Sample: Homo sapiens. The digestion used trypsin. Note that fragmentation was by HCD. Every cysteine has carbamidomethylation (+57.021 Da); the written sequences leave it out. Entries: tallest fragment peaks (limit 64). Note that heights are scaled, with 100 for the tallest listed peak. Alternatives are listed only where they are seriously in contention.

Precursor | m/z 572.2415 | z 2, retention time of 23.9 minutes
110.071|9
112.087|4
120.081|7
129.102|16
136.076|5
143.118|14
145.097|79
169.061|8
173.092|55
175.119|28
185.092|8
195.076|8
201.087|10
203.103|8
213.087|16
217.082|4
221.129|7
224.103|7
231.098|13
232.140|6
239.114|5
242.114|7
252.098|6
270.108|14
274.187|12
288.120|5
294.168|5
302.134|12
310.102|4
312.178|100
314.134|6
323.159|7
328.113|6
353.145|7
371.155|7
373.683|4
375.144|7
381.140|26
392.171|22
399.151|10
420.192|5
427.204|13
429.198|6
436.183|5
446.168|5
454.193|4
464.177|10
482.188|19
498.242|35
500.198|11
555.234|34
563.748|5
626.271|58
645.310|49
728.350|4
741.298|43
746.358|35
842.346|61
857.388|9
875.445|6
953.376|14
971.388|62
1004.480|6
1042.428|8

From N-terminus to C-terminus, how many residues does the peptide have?
10 residues long.

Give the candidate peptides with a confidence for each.
* TAETDAYCGR (very strong)

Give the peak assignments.
145.097 a2; 971.388 y8; 842.346 y7; 626.271 y5; 173.092 b2; 741.298 y6; 555.234 y4; 175.119 y1; 392.171 y3; 213.087 int(ET-H2O); 953.376 y8-H2O; 270.108 int(TDA-H2O); 231.098 int(ET); 302.134 b3; 500.198 b5-H2O; 201.087 int(AE); 1042.428 y9; 203.103 int(ET-CO); 375.144 y3-NH3; 371.155 y6 2+; 232.140 y2; 288.120 int(TDA); 136.076 imm. Y; 112.087 imm. R-NH3; 217.082 int(TD)